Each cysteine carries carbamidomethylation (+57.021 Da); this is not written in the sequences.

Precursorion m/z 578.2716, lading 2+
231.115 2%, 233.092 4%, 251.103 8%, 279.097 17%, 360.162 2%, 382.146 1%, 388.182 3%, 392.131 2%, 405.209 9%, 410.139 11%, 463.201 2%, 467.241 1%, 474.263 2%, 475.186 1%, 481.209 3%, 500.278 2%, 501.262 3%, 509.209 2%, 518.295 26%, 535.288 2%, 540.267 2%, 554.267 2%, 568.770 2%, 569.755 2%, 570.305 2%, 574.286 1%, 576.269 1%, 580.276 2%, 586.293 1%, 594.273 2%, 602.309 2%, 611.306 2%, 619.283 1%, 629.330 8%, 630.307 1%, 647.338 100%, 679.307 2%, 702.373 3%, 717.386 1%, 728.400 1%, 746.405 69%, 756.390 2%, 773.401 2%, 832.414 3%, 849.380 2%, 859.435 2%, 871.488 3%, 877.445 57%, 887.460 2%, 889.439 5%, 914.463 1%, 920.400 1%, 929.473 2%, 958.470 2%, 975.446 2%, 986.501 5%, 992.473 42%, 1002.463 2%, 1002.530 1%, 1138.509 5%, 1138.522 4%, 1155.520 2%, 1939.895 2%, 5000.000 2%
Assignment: YDMVELTER, high
Formula: C49H78N12O18S | Calculated mass: 1154.5278 Da | Error: +0.8 ppm | Explained intensity: 81% | Backbone bonds with an ion: 6 of 8 | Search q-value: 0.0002 | Measured neutral mass: 1154.529 Da
Assignments:
231.115 2% "int MV", 233.092 4% "none", 251.103 8% "a2+", 279.097 17% "b2+", 360.162 2% "none", 382.146 1% "a3+", 388.182 3% "y3-NH3+", 392.131 2% "b3-H2O+", 405.209 9% "y3+", 410.139 11% "b3+", 463.201 2% "none", 467.241 1% "none", 474.263 2% "none", 475.186 1% "int DMVE", 481.209 3% "a4+", 500.278 2% "y4-H2O+", 501.262 3% "y4-NH3+", 509.209 2% "b4+", 518.295 26% "y4+", 535.288 2% "none", 540.267 2% "none", 554.267 2% "none", 568.770 2% "none", 569.755 2% "prec-NH3++", 570.305 2% "none", 574.286 1% "none", 576.269 1% "none", 580.276 2% "none", 586.293 1% "none", 594.273 2% "none", 602.309 2% "none", 611.306 2% "none", 619.283 1% "none", 629.330 8% "y5-H2O+", 630.307 1% "y5-NH3+", 647.338 100% "y5+", 679.307 2% "none", 702.373 3% "none", 717.386 1% "none", 728.400 1% "y6-H2O+", 746.405 69% "y6+", 756.390 2% "none", 773.401 2% "none", 832.414 3% "none", 849.380 2% "none", 859.435 2% "y7-H2O+", 871.488 3% "none", 877.445 57% "y7+", 887.460 2% "none", 889.439 5% "none", 914.463 1% "none", 920.400 1% "none", 929.473 2% "none", 958.470 2% "none", 975.446 2% "y8-NH3+", 986.501 5% "none", 992.473 42% "y8+", 1002.463 2% "none", 1002.530 1% "none", 1138.509 5% "none", 1138.522 4% "none", 1155.520 2% "none", 1939.895 2% "none", 5000.000 2% "none"

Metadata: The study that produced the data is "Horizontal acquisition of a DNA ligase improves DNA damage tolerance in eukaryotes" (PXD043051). Derived from Adineta vaga. The peptides result from digestion with trypsin. Measured on timsTOF Pro.